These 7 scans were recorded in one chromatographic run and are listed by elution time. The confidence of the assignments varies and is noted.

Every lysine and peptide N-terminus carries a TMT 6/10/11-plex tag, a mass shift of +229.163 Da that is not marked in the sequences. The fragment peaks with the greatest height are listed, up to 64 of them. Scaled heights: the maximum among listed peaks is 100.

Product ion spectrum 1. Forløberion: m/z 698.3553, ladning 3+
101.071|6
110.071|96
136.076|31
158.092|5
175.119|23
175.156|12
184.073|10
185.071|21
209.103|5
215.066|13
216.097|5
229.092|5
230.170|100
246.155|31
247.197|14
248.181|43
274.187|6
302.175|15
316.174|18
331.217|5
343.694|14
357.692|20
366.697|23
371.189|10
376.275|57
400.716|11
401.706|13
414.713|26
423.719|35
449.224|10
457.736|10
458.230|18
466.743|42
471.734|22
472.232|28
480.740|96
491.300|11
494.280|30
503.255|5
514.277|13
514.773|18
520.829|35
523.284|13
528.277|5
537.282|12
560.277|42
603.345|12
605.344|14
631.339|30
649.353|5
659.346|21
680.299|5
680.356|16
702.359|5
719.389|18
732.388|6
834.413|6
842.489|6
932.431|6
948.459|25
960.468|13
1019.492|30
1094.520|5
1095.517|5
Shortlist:
#1 TYHTNNIANDNNDK isolated at M+1 (confidence 99%)
Peak annotations: 110.071 [Imm-H]; 136.076 [Imm-Y]; 216.097 [int TN]; 229.092 [int NN]; 230.170 [intact tag]; 246.155 [y2²⁺]; 316.174 [b3²⁺]; 331.217 [b1]; 357.692 [b4-H2O²⁺]; 366.697 [b4²⁺]; 376.275 [y1]; 414.713 [b5-H2O²⁺]; 423.719 [b5²⁺]; 471.734 [b6-H2O²⁺]; 472.232 [b6-H2O²⁺+i]; 480.740 [b6²⁺]; 491.300 [y2]; 494.280 [b2]; 528.277 [b7-H2O²⁺]; 537.282 [b7²⁺]; 603.345 [a3]; 605.344 [y3]; 631.339 [b3]; 702.359 [y4-NH3]; 719.389 [y4]; 732.388 [b4]; 834.413 [y5]; 948.459 [y6]; 960.468 [b6]; 1019.492 [y7]

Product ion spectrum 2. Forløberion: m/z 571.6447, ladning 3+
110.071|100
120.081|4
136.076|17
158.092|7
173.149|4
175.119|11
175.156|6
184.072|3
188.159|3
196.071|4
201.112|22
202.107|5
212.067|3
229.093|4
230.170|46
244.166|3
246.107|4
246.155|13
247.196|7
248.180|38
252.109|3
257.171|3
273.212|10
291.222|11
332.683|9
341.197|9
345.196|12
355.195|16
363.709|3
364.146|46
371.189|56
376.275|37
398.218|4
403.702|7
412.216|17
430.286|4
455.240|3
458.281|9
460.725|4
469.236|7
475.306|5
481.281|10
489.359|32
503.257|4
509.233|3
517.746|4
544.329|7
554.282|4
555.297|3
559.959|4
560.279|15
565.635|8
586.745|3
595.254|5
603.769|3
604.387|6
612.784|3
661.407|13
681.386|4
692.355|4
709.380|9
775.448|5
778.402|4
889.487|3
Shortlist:
#1 DLNHNNNGDIK isolated at M+1 (confidence 99%)
Peak annotations: 110.071 [Imm-H]; 229.093 [int NN]; 230.170 [intact tag]; 252.109 [int NH]; 345.196 [b1]; 355.195 [b4²⁺]; 376.275 [y1]; 403.702 [b5-NH3²⁺]; 412.216 [b5²⁺]; 430.286 [a2]; 458.281 [b2]; 460.725 [b6-NH3²⁺]; 469.236 [b6²⁺]; 489.359 [y2]; 517.746 [b7-NH3²⁺]; 544.329 [a3]; 555.297 [b3-NH3]; 565.635 [precursor-NH3³⁺]; 603.769 [b9-NH3²⁺]; 604.387 [y3]; 661.407 [y4]; 681.386 [a4]; 692.355 [b4-NH3]; 709.380 [b4]; 775.448 [y5]; 889.487 [y6]

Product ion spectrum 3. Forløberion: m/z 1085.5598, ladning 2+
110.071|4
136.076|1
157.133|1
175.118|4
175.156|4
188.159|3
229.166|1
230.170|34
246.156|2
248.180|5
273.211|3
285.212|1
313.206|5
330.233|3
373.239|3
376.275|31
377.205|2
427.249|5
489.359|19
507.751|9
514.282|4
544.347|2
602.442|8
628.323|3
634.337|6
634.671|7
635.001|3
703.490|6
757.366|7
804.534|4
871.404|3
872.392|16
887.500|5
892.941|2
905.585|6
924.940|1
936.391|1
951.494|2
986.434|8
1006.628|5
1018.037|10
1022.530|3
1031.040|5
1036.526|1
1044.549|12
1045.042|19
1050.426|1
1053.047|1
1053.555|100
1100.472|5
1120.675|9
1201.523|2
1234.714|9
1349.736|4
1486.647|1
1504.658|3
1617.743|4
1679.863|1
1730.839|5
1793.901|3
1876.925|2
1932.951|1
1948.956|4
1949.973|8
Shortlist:
#1 M(ox)NSNEN(deam)NNTTTTIIK (confidence 90%)
Peak annotations: 230.170 [intact tag]; 376.275 [y1]; 377.205 [b1]; 427.249 [b2-CH4SO]; 489.359 [y2]; 514.282 [b3-CH4SO]; 602.442 [y3]; 628.323 [b4-CH4SO]; 703.490 [y4]; 757.366 [b5-CH4SO]; 804.534 [y5]; 872.392 [b6-CH4SO]; 905.585 [y6]; 936.391 [b6]; 986.434 [b7-CH4SO]; 1006.628 [y7]; 1050.426 [b7]; 1053.555 [precursor-CH4SO²⁺]; 1100.472 [b8-CH4SO]; 1120.675 [y8]; 1201.523 [b9-CH4SO]; 1234.714 [y9]; 1349.736 [y10]; 1504.658 [b12-CH4SO]; 1617.743 [b13-CH4SO]; 1679.863 [y13]; 1730.839 [b14-CH4SO]; 1793.901 [y14]

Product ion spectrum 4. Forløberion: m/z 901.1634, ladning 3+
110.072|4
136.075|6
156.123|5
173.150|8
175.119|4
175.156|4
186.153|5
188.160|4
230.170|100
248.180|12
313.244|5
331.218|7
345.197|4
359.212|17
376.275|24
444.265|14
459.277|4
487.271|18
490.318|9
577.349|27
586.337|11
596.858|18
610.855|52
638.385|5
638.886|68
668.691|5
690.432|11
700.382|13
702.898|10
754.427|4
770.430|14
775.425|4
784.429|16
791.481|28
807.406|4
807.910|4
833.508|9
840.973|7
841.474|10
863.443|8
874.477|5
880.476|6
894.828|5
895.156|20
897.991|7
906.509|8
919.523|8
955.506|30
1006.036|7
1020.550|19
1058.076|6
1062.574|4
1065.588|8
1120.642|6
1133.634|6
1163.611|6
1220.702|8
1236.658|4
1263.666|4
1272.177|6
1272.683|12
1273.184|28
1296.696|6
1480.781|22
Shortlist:
#1 EQVNYKPSYINDTISNK isolated at M+1 (confidence 99%)
Peak annotations: 136.075 [Imm-Y]; 230.170 [intact tag]; 331.218 [a1]; 359.212 [b1]; 376.275 [y1]; 459.277 [a2]; 487.271 [b2]; 490.318 [y2]; 577.349 [y3]; 586.337 [b3]; 610.855 [b6²⁺]; 690.432 [y4]; 700.382 [b4]; 702.898 [b8²⁺]; 775.425 [b9-H2O²⁺]; 784.429 [b9²⁺]; 791.481 [y5]; 840.973 [b10²⁺]; 841.474 [b10²⁺+i]; 863.443 [b5]; 894.828 [precursor-H2O³⁺]; 895.156 [precursor-NH3³⁺]; 897.991 [b11²⁺]; 906.509 [y6]; 919.523 [y12²⁺]; 955.506 [b12²⁺]; 1006.036 [b13²⁺]; 1020.550 [y7]; 1058.076 [y14²⁺]; 1062.574 [b14²⁺]; 1133.634 [y8]; 1220.702 [b6]; 1296.696 [y9]; 1480.781 [y11]

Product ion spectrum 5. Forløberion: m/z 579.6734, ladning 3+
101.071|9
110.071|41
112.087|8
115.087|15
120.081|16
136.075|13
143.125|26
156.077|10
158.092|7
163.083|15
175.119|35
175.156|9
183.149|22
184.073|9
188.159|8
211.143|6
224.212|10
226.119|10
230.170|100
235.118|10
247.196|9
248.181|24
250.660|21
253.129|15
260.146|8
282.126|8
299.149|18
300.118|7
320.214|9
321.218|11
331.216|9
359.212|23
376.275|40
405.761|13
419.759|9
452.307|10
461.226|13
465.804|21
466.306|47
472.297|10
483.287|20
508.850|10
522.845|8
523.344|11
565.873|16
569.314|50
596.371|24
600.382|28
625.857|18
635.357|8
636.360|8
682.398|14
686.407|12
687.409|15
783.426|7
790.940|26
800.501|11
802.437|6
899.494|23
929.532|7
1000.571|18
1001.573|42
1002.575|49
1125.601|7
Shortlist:
#1 NRLPQPSDLLAQR (confidence 99%)
Peak annotations: 101.071 [Imm-Q]; 112.087 [Imm-R-NH3]; 158.092 [y1-NH3]; 175.119 [y1]; 230.170 [intact tag]; 250.660 [b2²⁺]; 300.118 [int PSD]; 419.759 [b5²⁺]; 483.287 [b2-NH3]; 569.314 [b8²⁺]; 596.371 [b3-NH3]; 600.382 [y5]; 625.857 [b9²⁺]; 682.398 [b10²⁺]; 802.437 [y7]; 899.494 [y8]

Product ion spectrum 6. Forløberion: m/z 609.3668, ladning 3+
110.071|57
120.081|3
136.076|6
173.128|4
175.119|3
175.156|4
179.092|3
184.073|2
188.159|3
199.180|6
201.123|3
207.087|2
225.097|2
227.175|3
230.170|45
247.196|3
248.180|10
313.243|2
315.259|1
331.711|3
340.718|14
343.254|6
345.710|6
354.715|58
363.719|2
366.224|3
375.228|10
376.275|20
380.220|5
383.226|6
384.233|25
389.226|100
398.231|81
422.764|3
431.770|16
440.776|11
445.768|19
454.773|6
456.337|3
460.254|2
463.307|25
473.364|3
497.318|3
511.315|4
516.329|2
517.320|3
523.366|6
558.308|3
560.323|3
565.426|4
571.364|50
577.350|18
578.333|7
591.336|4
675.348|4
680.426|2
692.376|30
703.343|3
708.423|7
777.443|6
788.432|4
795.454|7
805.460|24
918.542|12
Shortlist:
#1 IIDHSIIIN(deam)NSK (confidence 55%)
#2 IIDHSIIINN(deam)SK (confidence 40%)
Peak annotations for the leading candidate: 110.071 [Imm-H]; 173.128 [int SI-CO]; 199.180 [int II-CO]; 201.123 [int SI]; 207.087 [int HS-H2O]; 225.097 [int HS]; 227.175 [int II]; 230.170 [intact tag]; 315.259 [a1]; 343.254 [b1]; 345.710 [b4-H2O²⁺]; 354.715 [b4²⁺]; 376.275 [y1]; 389.226 [b5-H2O²⁺]; 398.231 [b5²⁺]; 445.768 [b6-H2O²⁺]; 454.773 [b6²⁺]; 456.337 [b2]; 463.307 [y2]; 511.315 [b7²⁺]; 560.323 [y3-NH3]; 571.364 [b3]; 577.350 [y3]; 675.348 [y4-NH3]; 680.426 [a4]; 692.376 [y4]; 708.423 [b4]; 777.443 [b5-H2O]; 788.432 [y5-NH3]; 795.454 [b5]; 805.460 [y5]; 918.542 [y6]

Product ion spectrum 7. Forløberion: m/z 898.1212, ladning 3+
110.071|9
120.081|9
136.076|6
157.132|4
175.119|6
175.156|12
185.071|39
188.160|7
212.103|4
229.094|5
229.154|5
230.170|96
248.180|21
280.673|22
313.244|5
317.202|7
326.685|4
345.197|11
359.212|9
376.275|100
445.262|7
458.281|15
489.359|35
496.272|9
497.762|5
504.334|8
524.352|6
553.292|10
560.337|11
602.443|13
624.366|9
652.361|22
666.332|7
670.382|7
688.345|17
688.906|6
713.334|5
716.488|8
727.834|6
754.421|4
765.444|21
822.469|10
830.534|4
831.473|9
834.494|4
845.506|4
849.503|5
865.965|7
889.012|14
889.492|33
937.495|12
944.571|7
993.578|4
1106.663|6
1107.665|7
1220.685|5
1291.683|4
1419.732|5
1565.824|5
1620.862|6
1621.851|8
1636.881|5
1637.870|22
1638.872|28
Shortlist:
#1 EHGVLGN(deam)GM(ox)NESFENNNLIK isolated at M+1 (confidence 85%)
#2 EHGVLGN(deam)GM(ox)N(deam)ESFENNNLIK (confidence 5%)
Peak annotations for the leading candidate: 110.071 [Imm-H]; 120.081 [Imm-F]; 230.170 [intact tag]; 326.685 [b4²⁺]; 359.212 [b1]; 376.275 [y1]; 489.359 [y2]; 496.272 [b2]; 497.762 [b8²⁺]; 553.292 [b3]; 602.443 [y3]; 624.366 [a4]; 652.361 [b4]; 716.488 [y4]; 765.444 [b5]; 822.469 [b6]; 830.534 [y5]; 937.495 [b7]; 944.571 [y6]; 1220.685 [y8]; 1419.732 [y10-NH3]

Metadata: The sample was obtained from Plasmodium falciparum. The study characterises the rhoptry protein ARO and its interacting protein AIP in Plasmodium falciparum and their role in red blood cell invasion. Proximity biotinylation (DiQ-BioID) was used: parasites expressing PfAIP-2xFKBP-GFP and a mCherry-FRB-BirA* ligase were split into rapalog-treated and untreated cultures, biotinylated proteins were enriched and compared by TMT labelling. Sample conditions: material: schizont-infected erythrocytes; genotype: PfAIP-2xFKBP-GFP with mCherry-FRB-BirA* ligase; extract: streptavidin enrichment of biotinylated proteins; method: TMT labelling, nanoLC-MS/MS Q Exactive Plus, positive DDA; mixed samples: rapalog-treated and untreated. The proteins underwent trypsin digestion.